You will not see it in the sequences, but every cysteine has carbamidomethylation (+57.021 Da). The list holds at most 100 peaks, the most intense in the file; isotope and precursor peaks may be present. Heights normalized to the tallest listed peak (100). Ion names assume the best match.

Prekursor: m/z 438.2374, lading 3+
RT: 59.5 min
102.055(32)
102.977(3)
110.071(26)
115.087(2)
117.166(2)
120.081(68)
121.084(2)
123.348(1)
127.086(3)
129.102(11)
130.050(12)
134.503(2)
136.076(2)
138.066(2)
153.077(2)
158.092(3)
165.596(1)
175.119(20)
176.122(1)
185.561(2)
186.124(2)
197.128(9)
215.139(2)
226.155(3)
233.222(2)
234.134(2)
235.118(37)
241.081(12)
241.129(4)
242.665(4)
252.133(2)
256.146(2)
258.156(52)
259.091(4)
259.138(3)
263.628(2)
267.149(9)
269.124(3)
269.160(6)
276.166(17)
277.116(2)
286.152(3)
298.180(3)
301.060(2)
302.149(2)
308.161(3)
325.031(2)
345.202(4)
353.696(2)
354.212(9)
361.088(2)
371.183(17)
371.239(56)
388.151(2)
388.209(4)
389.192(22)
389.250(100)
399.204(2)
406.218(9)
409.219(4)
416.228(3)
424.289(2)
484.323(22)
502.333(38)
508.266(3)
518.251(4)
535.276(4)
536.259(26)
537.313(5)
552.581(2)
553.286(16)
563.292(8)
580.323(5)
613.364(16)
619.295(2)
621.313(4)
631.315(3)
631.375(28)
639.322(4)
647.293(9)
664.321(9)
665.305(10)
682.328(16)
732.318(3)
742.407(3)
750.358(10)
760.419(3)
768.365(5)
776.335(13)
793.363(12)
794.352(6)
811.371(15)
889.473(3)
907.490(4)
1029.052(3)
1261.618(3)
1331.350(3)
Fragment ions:
y1: 175.119
y2: 276.166
y3: 389.250
y4: 502.333
y5: 631.375
y6: 760.419
y7: 907.490
b2: 235.118
b3: 406.218
b4: 553.286
b5: 682.328
b6: 811.371
y1-17: 158.092
y2-18: 258.156
y2-17: 259.138
y3-18: 371.239
y3-18^2: 186.124
y4-18: 484.323
y4-18^2: 242.665
y5-18: 613.364
y6-18: 742.407
y7-18: 889.473
b3-18: 388.209
b3-17: 389.192
b4-18: 535.276
b4-17: 536.259
b5-18: 664.321
b5-17: 665.305
b6-18: 793.363
b6-17: 794.352
internal-LT-18: 197.128
internal-LT: 215.139
internal-EE-18: 241.081
internal-EE: 259.091
internal-PK[Carbamyl]: 269.160
internal-FE: 277.116
internal-PK[Carbamyl]F: 416.228
immonium E: 102.055
immonium H: 110.071
immonium F: 120.081
immonium F iso1: 121.084
y1 iso1: 176.122
Ranking:
  HPK[Carbamyl]FEEILTR [high, 90%]
Elemental formula: C59H93N17O17
Theoretical neutral mass: 1311.6935 Da
Mass error: -2.4 ppm
Backbone bonds with an ion: 8 of 9
Protein match: Creatine kinase M-type (Ckm, P07310)
Protein's organism: Mus musculus
Observed mass: 1311.690 Da
Order not fixed by the main ion series: H1-P2

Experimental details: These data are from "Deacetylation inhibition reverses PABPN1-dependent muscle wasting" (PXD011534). Sample source (organism): Mus musculus. The study asks how reduced PABPN1 levels cause muscle wasting by comparing proteome and acetylome of mouse muscles expressing shRNA against PABPN1 with control muscles. Acetylated peptides were enriched with anti-acetyl-lysine beads and analysed alongside total proteomes. Conditions of this sample: genotype: PABPN1 knockdown (shRNA); extract: acetyl-lysine peptide enrichment. Protease: trypsin. What were the spectra measured on? Q Exactive.